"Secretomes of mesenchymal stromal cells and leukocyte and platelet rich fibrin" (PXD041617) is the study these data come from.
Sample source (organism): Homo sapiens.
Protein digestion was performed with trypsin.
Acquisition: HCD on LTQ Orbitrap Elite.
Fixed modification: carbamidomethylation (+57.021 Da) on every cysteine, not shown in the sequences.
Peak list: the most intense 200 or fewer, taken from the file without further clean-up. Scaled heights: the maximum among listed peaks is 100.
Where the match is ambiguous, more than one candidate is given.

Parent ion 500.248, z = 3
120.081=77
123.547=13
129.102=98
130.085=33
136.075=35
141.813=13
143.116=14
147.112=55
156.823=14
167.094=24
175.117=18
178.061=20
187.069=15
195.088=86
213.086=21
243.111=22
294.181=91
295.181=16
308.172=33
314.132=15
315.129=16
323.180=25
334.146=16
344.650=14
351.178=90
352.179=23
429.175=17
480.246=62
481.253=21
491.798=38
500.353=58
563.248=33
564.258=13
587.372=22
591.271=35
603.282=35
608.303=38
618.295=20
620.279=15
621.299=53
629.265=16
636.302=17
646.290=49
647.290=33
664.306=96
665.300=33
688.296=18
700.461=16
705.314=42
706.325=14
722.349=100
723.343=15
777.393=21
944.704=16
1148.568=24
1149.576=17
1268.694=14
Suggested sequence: [+43.0058]-LGHPDTLNQGEFK
Match confidence: fairly confident, 85%
Other contenders: -
Molecular formula: C65H99N19O22
Calculated monoisotopic mass: 1497.7212 Da
Intensity explained: 66%
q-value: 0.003
Protein: Protein S100-A9 (S100A9, P06702)
Location: 26-38
Organism: Homo sapiens
Precursor neutral mass: 1497.722 Da
Residues whose order the peaks leave open: L1-H3, P4-T6, G10-E11
Ion assignments: 120.081 = F immonium; 129.102 = a1; 130.085 = y1-NH3; 147.112 = y1; 167.094 = internal GH-CO; 195.088 = internal GH; 213.086 = internal PD; 243.111 = internal NQ; 294.181 = y2; 315.129 = internal QGE; 323.180 = a3; 351.178 = b3; 352.179 = b3 iso1; 429.175 = internal NQGE; 480.246 = y4; 481.253 = y4 iso1; 591.271 = y5-NH3; 603.282 = b11++; 608.303 = y5; 646.290 = b6-H2O; 647.290 = b6-H2O iso1; 664.306 = b6; 705.314 = y6-NH3; 722.349 = y6; 777.393 = b7; 1148.568 = y10; 1149.576 = y10 iso1